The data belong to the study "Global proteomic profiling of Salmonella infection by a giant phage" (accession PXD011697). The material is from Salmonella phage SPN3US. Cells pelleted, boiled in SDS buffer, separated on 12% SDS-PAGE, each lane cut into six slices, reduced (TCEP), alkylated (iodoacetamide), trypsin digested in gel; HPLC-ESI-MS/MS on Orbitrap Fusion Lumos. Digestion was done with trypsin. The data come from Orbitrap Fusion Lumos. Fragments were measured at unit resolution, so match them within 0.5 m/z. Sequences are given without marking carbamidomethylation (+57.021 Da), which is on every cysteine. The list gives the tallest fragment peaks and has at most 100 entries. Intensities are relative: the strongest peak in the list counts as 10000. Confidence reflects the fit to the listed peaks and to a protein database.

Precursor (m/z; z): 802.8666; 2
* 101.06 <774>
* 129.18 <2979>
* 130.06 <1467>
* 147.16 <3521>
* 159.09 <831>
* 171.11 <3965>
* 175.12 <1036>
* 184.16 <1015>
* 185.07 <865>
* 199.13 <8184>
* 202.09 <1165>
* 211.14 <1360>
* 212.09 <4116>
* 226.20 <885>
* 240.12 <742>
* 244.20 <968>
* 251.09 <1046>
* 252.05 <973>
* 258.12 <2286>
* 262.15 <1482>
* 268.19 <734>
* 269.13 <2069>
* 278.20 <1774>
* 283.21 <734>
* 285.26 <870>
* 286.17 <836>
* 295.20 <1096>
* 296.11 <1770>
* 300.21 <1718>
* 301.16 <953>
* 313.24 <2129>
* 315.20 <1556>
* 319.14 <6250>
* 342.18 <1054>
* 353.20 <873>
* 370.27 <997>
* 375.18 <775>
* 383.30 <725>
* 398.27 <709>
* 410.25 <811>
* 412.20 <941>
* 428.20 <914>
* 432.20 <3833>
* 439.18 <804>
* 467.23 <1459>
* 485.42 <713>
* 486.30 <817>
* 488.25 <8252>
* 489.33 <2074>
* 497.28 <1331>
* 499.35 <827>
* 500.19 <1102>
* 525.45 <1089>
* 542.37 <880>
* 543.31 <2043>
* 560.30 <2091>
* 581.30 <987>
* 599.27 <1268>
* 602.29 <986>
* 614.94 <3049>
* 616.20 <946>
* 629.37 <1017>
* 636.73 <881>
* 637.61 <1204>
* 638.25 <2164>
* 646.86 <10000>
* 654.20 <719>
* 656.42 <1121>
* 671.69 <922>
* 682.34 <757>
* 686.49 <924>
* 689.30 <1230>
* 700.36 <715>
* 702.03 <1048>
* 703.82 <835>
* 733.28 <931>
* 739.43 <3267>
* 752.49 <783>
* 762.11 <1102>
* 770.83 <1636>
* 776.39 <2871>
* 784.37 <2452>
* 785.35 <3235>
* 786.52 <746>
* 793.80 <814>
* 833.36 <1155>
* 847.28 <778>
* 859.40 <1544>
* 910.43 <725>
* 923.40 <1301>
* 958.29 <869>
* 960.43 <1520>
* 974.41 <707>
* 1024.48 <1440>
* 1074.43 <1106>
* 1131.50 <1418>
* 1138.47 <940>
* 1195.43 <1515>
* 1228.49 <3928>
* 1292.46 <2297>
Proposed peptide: TPNPGNTM[+15.9949]SEQLGDK (prob. 99%)
Mods: oxidation on M8; Chemical formula: C64H105N19O27S; Mass error: +2.4 ppm; Intensity explained: 41%; Bond coverage: 14 of 14; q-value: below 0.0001; Order not fixed by the main ion series: none
Peak assignments:
ion	m/z
y1-H2O	129.18
y1	147.16
a2	171.11
b2	199.13
y2	262.15
b3-H2O	295.20
b3-NH3	296.11
b3	313.24
y3	319.14
b4	410.25
y4	432.20
a5	439.18
b5	467.23
y5-NH3	543.31
y5	560.30
b6	581.30
y12++	646.86
b7	682.34
y6	689.30
y13++	703.82
y14++	752.49
y7	776.39
precursor-H2O++	793.80
y8	923.40
y9	1024.48
y10	1138.47
y11	1195.43
y12	1292.46